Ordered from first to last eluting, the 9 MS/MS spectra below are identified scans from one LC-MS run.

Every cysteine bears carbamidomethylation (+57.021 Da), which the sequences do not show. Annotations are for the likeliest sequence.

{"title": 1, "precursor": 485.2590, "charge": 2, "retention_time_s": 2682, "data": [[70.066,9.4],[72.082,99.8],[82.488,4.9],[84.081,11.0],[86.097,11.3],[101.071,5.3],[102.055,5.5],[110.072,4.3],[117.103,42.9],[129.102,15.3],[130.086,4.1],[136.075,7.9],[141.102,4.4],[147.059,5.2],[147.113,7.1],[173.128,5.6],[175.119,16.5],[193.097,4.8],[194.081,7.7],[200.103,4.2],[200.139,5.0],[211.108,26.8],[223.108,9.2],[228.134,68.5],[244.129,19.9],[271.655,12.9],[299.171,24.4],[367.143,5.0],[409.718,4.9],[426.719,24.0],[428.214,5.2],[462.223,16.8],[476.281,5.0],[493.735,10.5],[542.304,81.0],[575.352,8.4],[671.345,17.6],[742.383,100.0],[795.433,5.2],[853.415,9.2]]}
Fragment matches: 175.119 is y1; 542.304 is y5; 271.655 is y5(2+); 671.345 is y6; 742.383 is y7; 228.134 is b2; 299.171 is b3; 428.214 is b4; 853.415 is y8-17; 426.719 is y8-18(2+); 211.108 is b2-17; 200.139 is a2; 200.103 is int. QA; 70.066 is Imm-P; 72.082 is Imm-V; 101.071 is Imm-Q; 102.055 is Imm-E
Putative peptide: VQAEPAQAR
Probability correct: 99%
Mods: none | Chemical formula: C40H68N14O14 | Precursor mass error: -0.5 ppm | Bonds covered: 4 of 8

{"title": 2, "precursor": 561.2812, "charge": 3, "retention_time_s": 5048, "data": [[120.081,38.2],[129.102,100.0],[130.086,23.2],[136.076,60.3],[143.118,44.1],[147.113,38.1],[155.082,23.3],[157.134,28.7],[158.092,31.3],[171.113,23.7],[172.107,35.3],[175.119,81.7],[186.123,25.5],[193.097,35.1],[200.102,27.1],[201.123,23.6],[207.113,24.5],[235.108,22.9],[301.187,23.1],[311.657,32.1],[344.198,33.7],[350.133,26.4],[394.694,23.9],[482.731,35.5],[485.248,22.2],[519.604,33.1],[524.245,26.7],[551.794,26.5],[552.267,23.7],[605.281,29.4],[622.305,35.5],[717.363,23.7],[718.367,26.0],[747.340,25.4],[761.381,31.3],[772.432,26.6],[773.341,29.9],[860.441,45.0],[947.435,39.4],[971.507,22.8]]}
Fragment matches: 175.119 is y1; 605.281 is y5; 718.367 is y6; 947.435 is y8; 485.248 is b4; 622.305 is b5; 311.657 is b5(2+); 482.731 is b8(2+); 158.092 is y1-17
Putative peptide: RAEQHLNDLMNQGR
Probability correct: 90%
Mods: none | Chemical formula: C67H112N26O23S | Precursor mass error: +6.1 ppm | Bonds covered: 6 of 13

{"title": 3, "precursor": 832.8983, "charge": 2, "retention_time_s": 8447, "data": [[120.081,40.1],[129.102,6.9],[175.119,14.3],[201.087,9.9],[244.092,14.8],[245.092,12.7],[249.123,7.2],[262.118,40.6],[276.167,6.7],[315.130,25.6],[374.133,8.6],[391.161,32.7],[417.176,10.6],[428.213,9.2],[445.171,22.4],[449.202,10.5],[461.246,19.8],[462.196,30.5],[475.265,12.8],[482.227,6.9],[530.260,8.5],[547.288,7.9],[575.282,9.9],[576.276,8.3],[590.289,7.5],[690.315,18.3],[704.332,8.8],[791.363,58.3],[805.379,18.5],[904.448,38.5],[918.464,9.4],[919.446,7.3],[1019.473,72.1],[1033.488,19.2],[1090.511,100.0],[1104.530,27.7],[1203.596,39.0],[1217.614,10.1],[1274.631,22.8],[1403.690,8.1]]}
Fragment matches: 175.119 is y1; 276.167 is y2; 461.246 is y4; 576.276 is y5; 690.315 is y6; 791.363 is y7; 904.448 is y8; 1019.473 is y9; 1090.511 is y10; 1203.596 is y11; 1274.631 is y12; 262.118 is b2; 391.161 is b3; 462.196 is b4; 575.282 is b5; 245.092 is b2-17; 374.133 is b3-17; 445.171 is b4-17; 547.288 is a5; 201.087 is int. EA; 244.092 is int. NE; 315.130 is int. NEA; 428.213 is int. NEAL; 120.081 is Imm-F
Putative peptide: FNEALADITNDANTR
Probability correct: 99%
Mods: none | Chemical formula: C69H109N21O27 | Precursor mass error: +1.1 ppm | Bonds covered: 12 of 14

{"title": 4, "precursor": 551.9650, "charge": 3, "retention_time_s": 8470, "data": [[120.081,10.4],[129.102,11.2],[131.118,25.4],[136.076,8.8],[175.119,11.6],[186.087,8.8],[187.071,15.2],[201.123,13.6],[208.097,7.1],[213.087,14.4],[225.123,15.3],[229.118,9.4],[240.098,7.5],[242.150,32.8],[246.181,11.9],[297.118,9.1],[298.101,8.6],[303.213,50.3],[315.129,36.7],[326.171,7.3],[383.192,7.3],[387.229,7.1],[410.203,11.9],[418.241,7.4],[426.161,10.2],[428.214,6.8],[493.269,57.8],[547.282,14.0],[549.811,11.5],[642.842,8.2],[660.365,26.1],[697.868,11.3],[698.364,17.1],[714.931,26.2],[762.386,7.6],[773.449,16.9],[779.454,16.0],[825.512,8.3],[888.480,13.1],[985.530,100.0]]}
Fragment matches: 175.119 is y1; 303.213 is y2; 418.241 is y3; 547.282 is y4; 660.365 is y5; 773.449 is y6; 387.229 is y6(2+); 888.480 is y7; 985.530 is y8; 493.269 is y8(2+); 549.811 is y9(2+); 642.842 is y11(2+); 242.150 is b2; 697.868 is y12-18(2+); 698.364 is y12-17(2+); 762.386 is y13-17(2+); 225.123 is b2-17; 410.203 is b4-17; 186.087 is int. QG; 187.071 is int. GE; 201.123 is int. DI-28; 213.087 is int. PD; 229.118 is int. DI; 297.118 is int. QGE-18; 315.129 is int. QGE; 326.171 is int. IPD; 428.214 is int. QGEI
Putative peptide: IQQGEIPDILEDKR
Probability correct: 99%
Mods: none | Chemical formula: C71H120N20O25 | Precursor mass error: -0.1 ppm | Bonds covered: 11 of 13

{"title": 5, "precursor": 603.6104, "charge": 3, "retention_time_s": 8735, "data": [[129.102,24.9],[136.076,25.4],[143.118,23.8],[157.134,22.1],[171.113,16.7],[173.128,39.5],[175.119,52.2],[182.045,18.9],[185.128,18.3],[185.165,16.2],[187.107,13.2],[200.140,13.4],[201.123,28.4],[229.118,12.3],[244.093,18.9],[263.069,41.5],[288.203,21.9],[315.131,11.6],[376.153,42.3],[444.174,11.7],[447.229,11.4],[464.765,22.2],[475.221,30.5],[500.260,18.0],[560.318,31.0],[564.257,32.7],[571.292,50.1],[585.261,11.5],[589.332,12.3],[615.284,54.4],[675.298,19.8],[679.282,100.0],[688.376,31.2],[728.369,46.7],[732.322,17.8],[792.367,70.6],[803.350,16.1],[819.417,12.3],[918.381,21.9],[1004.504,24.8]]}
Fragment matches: 175.119 is y1; 564.257 is y4; 679.282 is y5; 792.367 is y6; 263.069 is b2; 376.153 is b3; 475.221 is b4; 675.298 is b6; 732.322 is b7; 918.381 is b9; 500.260 is y4-64; 615.284 is y5-64; 728.369 is y6-64; 447.229 is a4; 201.123 is int. VE-28; 229.118 is int. VE; 244.093 is int. GAD; 315.131 is int. AGAD
Putative peptide: DM(+15.99)LVEAGADVLDNQM(+15.99)R
Probability correct: 99%
Mods: oxidation on M2 and oxidation on M15 | Chemical formula: C72H121N21O29S2 | Precursor mass error: +0.7 ppm | Bonds covered: 10 of 15

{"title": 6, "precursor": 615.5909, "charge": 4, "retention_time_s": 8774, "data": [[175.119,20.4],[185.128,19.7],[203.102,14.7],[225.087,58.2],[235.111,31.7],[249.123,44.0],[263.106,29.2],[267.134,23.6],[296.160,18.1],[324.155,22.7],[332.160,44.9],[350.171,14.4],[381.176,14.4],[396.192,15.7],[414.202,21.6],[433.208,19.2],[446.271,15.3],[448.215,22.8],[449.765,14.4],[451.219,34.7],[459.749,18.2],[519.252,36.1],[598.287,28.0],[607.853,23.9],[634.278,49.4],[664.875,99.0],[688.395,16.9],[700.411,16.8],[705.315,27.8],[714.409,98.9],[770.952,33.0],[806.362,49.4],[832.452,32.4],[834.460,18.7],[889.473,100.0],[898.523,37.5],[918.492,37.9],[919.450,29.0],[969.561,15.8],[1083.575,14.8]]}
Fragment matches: 175.119 is y1; 448.215 is y4; 519.252 is y5; 634.278 is y6; 705.315 is y7; 806.362 is y8; 919.450 is y9; 834.460 is b8; 607.853 is b12(2+); 664.875 is b13(2+); 714.409 is b14(2+); 770.952 is b15(2+); 451.219 is y9-18(2+); 185.128 is int. LA
Putative peptide: AVATRPTHPVLANVLLTADAGTDR
Probability correct: 90%
Mods: none | Chemical formula: C106H179N33O34 | Precursor mass error: +2.1 ppm | Bonds covered: 11 of 23

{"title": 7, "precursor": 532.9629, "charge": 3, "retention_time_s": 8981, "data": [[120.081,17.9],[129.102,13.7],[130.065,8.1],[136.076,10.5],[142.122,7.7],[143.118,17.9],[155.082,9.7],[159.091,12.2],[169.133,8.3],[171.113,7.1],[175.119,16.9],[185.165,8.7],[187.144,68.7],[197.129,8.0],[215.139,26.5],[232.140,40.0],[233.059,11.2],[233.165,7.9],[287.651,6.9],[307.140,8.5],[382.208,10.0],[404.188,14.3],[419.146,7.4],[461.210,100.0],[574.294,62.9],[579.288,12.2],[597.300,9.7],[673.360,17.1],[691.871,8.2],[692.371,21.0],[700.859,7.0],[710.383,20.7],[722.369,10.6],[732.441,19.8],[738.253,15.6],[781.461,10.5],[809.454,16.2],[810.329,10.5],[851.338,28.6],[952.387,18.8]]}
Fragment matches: 175.119 is y1; 232.140 is y2; 404.188 is y4; 461.210 is y5; 574.294 is y6; 287.651 is y6(2+); 673.360 is y7; 691.871 is y15(2+); 215.139 is b2; 710.383 is b8; 197.129 is b2-18; 692.371 is b8-18; 187.144 is a2; 143.118 is int. LG-28; 155.082 is int. PG; 171.113 is int. LG; 382.208 is int. PGVQ
Putative peptide: TLPGVQGGTLVLGGDGR
Probability correct: 99%
Mods: none | Chemical formula: C68H117N21O23 | Precursor mass error: +2.3 ppm | Bonds covered: 8 of 16

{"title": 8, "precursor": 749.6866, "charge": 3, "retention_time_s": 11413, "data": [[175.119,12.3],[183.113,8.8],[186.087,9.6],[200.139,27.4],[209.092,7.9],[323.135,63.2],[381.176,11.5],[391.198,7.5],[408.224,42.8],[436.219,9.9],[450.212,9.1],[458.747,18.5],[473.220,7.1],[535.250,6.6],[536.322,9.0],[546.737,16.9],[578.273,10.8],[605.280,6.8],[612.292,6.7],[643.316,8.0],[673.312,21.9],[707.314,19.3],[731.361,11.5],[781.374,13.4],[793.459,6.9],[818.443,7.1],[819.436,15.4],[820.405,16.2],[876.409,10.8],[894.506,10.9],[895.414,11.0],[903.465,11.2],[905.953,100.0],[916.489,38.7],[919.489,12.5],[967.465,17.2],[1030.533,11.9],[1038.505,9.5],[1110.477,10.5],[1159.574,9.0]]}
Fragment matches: 175.119 is y1; 450.212 is y4; 578.273 is y5; 707.314 is y6; 820.405 is y7; 967.465 is y8; 1038.505 is y9; 876.409 is b8; 1110.477 is b10; 643.316 is y6-64; 903.465 is y8-64
Putative peptide: YPTSGELQSM(+15.99)VAFLEQGAM(+15.99)R
Probability correct: 90%
Mods: oxidation on M10 and oxidation on M19 | Chemical formula: C96H151N25O33S2 | Precursor mass error: +1.4 ppm | Bonds covered: 9 of 19

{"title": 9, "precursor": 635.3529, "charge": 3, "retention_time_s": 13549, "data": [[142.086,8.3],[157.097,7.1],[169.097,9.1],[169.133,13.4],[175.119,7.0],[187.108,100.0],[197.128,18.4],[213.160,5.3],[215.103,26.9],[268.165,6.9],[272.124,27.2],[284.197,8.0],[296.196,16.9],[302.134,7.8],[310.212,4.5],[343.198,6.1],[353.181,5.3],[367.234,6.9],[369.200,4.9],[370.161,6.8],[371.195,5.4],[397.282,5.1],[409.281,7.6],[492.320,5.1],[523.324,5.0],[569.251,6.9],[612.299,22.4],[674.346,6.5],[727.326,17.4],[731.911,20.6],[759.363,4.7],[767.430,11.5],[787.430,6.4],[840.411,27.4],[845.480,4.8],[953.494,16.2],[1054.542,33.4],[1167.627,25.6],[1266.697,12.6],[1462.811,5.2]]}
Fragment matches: 175.119 is y1; 369.200 is y3; 612.299 is y5; 727.326 is y6; 840.411 is y7; 953.494 is y8; 1054.542 is y9; 1167.627 is y10; 1266.697 is y11; 1462.811 is y13; 731.911 is y13(2+); 767.430 is y14(2+); 845.480 is y16(2+); 215.103 is b2; 272.124 is b3; 371.195 is b4; 353.181 is b4-18; 187.108 is a2; 343.198 is a4; 157.097 is int. VG; 169.097 is int. AP; 169.133 is int. PV-28; 197.128 is int. PV; 213.160 is int. VL; 268.165 is int. VAP; 296.196 is int. PVV; 367.234 is int. VAPV; 409.281 is int. PVVL
Putative peptide: DVGVAPVVLTILDGWGHR
Probability correct: 99%
Mods: none | Chemical formula: C87H138N24O24 | Precursor mass error: +2.8 ppm | Bonds covered: 13 of 17

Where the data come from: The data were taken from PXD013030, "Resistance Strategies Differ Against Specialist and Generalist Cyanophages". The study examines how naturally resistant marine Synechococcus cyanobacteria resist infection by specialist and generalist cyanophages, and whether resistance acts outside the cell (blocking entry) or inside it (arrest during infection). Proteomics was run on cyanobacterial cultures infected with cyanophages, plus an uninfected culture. Digestion of the proteins employed trypsin. Spectra were acquired by HCD fragmentation; the instrument was Q Exactive.